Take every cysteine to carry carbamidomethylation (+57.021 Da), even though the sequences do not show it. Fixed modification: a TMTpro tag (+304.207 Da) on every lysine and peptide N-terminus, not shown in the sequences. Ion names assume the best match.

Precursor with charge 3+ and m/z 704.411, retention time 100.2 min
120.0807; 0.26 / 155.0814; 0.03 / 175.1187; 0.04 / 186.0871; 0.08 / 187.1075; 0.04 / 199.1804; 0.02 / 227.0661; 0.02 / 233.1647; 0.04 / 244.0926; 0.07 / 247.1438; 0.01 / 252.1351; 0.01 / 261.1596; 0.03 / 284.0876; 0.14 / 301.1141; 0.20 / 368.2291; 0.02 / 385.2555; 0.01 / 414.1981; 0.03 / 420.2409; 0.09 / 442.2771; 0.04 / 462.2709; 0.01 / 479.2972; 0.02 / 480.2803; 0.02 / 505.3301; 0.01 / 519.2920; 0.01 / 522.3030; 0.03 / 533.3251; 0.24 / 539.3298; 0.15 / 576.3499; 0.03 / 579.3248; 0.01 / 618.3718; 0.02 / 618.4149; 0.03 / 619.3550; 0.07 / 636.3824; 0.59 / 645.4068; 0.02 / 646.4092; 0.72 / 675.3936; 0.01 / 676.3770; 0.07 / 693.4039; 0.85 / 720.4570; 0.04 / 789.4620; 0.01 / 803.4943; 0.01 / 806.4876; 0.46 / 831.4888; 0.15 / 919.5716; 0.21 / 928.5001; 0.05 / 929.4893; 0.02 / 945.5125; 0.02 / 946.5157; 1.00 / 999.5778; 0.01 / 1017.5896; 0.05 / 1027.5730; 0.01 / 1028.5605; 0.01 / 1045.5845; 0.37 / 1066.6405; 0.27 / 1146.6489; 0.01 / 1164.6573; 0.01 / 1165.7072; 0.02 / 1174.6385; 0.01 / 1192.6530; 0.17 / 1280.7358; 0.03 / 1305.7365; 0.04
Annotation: 120.0807: imm. F; 155.0814: GP internal; 175.1187: y1; 186.0871: GQ internal; 233.1647: FL-CO internal; 244.0926: QD internal; 247.1438: VF internal; 252.1351: GPP internal; 261.1596: FL internal; 301.1141: GQD internal; 368.2291: y3-NH3; 385.2555: y3; 414.1981: LGQD internal; 420.2409: b1; 442.2771: y4; 462.2709: PPGPL internal; 505.3301: a2; 522.3030: y5-NH3; 533.3251: b2; 539.3298: y5; 618.4149: a3; 619.3550: y6-NH3; 636.3824: y6; 646.4092: b3; 676.3770: y7-NH3; 693.4039: y7; 789.4620: y8-NH3; 803.4943: a5; 806.4876: y8; 831.4888: b5; 919.5716: y9; 928.5001: b6-H2O; 929.4893: b6-NH3; 946.5157: b6; 1017.5896: a7; 1027.5730: b7-H2O; 1028.5605: b7-NH3; 1045.5845: b7; 1066.6405: y10; 1164.6573: a8; 1165.7072: y11; 1174.6385: b8-H2O; 1192.6530: b8; 1280.7358: y12; 1305.7365: b9
Assignment: DLLGQDVFLIGPPGPLR
Certainty: 99%
Protein match: von Willebrand factor A domain-containing protein 8 (Vwa8, A0A0G2K3W1) | Protein's organism: Rattus norvegicus | Order taken from the database: G4-Q5, P15-L16

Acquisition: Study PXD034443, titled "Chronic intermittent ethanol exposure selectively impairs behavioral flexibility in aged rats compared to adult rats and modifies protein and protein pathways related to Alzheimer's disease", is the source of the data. The specimen is from Rattus norvegicus. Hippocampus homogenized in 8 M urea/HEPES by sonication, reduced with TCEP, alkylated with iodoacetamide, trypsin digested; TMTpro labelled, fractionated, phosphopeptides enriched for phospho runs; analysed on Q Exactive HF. Sample details: material: hippocampus; time: aged (70 weeks old at start); tmt mix: ethanol gavage and water gavage rats; fraction: 10. Protease used: trypsin. Run on Q Exactive HF.